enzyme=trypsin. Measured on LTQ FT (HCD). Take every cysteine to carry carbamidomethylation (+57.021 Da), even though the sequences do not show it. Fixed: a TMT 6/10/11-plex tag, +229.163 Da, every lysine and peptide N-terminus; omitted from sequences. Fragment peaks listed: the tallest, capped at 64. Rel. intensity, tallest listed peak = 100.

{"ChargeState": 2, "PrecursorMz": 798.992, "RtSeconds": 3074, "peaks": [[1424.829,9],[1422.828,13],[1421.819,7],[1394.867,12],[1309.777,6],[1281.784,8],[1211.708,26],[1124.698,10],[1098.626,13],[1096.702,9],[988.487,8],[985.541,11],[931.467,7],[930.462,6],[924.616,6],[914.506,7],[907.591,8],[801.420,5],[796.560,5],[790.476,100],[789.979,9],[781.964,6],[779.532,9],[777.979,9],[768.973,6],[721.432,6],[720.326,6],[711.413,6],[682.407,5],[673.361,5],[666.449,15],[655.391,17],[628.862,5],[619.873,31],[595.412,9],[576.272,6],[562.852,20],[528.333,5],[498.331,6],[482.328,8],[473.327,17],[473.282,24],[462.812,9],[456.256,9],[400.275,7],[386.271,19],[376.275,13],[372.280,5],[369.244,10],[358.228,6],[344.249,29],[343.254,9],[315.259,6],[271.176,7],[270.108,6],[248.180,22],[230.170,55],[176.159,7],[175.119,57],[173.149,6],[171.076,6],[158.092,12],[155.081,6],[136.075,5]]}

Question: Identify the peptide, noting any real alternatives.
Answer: RLLALQAENALR
Match probability: 0.99

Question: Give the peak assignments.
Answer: {"175.119": "y1", "473.282": "y4", "673.361": "y6", "801.420": "y7", "914.506": "y8", "985.541": "y9", "1098.626": "y10", "1211.708": "y11", "386.271": "b1", "796.560": "b5", "924.616": "b6", "462.812": "b6++", "498.331": "b7++", "1124.698": "b8", "562.852": "b8++", "619.873": "b9++", "1309.777": "b10", "655.391": "b10++", "158.092": "y1-NH3", "271.176": "y2-NH3", "456.256": "y4-NH3", "482.328": "b2-NH3", "595.412": "b3-NH3", "666.449": "b4-NH3", "779.532": "b5-NH3", "907.591": "b6-NH3", "1096.702": "a8", "1281.784": "a10", "789.979": "precursor-H2O++", "790.476": "precursor-NH3++", "230.170": "intact tag"}

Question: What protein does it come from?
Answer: Hemocyanin type 1 (A0A7R6RYX0), residues 923 to 934.